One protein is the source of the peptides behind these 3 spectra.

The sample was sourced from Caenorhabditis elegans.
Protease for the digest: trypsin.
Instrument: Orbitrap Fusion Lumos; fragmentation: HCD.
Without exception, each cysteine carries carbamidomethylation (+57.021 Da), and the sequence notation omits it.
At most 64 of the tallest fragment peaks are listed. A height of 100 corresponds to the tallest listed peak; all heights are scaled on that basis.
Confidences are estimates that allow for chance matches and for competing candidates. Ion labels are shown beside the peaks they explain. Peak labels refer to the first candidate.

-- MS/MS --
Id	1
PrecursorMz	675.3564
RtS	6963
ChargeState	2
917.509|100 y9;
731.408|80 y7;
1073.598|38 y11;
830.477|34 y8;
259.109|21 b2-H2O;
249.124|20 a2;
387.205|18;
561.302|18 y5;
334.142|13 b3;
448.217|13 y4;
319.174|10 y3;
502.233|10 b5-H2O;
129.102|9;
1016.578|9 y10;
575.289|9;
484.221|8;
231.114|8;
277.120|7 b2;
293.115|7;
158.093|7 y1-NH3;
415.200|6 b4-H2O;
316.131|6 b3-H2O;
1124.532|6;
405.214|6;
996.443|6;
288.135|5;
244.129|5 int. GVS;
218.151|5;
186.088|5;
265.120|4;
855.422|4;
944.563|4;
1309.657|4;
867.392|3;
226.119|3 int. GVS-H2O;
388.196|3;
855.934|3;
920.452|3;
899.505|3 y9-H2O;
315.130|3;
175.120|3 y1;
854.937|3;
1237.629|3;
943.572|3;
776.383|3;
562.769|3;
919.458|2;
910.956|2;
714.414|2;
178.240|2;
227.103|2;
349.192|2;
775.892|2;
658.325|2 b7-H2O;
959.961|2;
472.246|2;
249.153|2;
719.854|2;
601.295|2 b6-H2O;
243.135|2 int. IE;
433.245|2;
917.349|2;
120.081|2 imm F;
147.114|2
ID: EFGVSVGLIESGR
How sure: high, 99%
Apparently also in the isolation window: NAESAIEALKEYEPEMAK, charge 3, m/z 674.99; its peaks: y1 147.114, b2 186.088, y2 218.151, b3 315.130, y3 349.192, y5 575.289, y7 867.392, y8 996.443, y9 1124.532

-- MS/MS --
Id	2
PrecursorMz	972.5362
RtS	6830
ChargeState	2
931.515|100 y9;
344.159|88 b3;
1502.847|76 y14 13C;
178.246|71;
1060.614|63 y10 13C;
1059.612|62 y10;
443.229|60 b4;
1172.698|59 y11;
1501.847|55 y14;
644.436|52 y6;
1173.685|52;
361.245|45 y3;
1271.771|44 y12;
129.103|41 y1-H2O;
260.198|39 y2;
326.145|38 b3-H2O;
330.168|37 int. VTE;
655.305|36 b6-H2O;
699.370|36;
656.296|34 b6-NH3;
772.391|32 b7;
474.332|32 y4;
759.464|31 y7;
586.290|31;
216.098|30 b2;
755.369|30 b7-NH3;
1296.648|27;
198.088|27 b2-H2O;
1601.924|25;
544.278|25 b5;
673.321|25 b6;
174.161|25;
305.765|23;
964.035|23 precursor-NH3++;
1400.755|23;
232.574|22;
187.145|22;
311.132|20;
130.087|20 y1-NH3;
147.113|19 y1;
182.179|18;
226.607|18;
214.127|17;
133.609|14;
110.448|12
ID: NTQVTEVIKGDDGLLTIK
How sure: high, 99%

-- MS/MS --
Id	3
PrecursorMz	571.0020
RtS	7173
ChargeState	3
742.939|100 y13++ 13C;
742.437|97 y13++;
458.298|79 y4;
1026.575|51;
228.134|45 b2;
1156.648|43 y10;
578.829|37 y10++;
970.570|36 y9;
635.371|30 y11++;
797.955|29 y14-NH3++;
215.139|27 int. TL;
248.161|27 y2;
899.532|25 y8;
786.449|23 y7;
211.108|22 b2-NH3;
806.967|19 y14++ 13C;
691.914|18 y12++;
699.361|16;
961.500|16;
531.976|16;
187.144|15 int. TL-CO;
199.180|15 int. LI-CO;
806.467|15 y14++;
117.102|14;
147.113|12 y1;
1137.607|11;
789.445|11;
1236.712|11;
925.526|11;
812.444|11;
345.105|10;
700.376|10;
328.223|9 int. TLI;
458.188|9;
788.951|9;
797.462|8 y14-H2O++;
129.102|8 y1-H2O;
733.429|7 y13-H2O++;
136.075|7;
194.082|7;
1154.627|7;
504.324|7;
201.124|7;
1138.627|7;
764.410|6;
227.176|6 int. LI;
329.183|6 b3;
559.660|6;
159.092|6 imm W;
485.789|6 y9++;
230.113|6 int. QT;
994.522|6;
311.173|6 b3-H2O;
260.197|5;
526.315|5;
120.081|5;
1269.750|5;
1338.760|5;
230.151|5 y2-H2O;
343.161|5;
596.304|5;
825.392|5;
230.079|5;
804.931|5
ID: VQTLIWAIGRDPLTK
How sure: high, 99%

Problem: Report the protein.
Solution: Glutathione reductase, mitochondrial (gsr-1, Q93379).

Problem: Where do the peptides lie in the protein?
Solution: EFGVSVGLIESGR (41-53), NTQVTEVIKGDDGLLTIK (245-262), VQTLIWAIGRDPLTK (271-285).

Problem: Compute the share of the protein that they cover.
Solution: 10% (46 of 473 residues).